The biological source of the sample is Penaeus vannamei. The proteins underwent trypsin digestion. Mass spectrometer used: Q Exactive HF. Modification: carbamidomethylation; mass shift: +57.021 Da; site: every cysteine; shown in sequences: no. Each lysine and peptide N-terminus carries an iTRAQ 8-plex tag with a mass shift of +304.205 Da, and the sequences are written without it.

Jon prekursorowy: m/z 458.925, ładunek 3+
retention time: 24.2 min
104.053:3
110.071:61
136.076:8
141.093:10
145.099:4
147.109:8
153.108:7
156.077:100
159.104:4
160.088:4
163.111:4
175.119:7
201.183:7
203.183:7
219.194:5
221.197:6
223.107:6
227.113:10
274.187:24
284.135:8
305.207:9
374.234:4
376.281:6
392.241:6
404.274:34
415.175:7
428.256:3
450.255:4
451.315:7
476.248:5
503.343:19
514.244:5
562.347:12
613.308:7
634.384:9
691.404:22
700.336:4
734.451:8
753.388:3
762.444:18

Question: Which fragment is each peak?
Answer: 110.071 (H immonium); 175.119 (y1); 274.187 (y2); 392.241 (b1); 476.248 (y4); 562.347 (b3); 613.308 (y5); 700.336 (y6)

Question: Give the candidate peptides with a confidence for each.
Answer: SLGLSHSDVR
ID confidence: 0.99

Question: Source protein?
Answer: Matrix metalloproteinase 1 isoform 1 (C7M84_016657, A0A3R7Q0F5), residues 197 to 206.

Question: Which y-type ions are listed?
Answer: y1, y2, y4, y5 and y6.

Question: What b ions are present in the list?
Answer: b1 and b3.